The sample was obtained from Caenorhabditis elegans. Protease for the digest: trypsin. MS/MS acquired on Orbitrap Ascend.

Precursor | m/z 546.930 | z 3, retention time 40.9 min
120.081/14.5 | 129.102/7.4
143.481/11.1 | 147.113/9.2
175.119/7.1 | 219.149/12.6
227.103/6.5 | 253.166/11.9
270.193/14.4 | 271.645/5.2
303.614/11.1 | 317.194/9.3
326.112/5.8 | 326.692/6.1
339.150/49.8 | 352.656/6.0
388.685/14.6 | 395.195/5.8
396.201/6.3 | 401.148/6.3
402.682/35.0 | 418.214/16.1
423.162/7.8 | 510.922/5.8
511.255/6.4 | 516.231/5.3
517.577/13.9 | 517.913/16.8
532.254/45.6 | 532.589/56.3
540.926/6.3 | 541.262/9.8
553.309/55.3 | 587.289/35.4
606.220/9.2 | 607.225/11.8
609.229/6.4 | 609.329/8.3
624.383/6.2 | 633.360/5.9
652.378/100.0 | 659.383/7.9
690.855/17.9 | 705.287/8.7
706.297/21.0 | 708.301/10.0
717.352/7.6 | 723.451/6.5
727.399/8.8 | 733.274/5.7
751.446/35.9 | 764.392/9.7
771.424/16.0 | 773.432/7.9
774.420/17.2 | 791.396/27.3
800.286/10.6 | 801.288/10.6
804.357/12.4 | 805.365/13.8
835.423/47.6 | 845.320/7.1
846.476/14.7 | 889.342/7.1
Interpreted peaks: {"129.102": "y1-H2O", "147.113": "y1", "175.119": "b3-H2O^2+", "253.166": "b2-NH3", "270.193": "b2", "303.614": "b5^2+", "395.195": "y3", "402.682": "b7^2+", "418.214": "y7^2+", "540.926": "prec-H2O^3+", "541.262": "prec-H2O^3+ iso1", "606.220": "b5", "609.329": "y5", "705.287": "b6", "771.424": "y7-CH4SO", "804.357": "b7", "835.423": "y7"}
Proposed sequence: IRPADVVPETIM[+15.9949]TK + an iron(III) ion in place of three protons (+52.911 Da) (site open)
Confidence: 0.90
Could also be: none
Source protein: Condensin complex subunit dpy-26 (dpy-26, G5EGE9)
Location: 40-53
Neutral mass: 1637.768 Da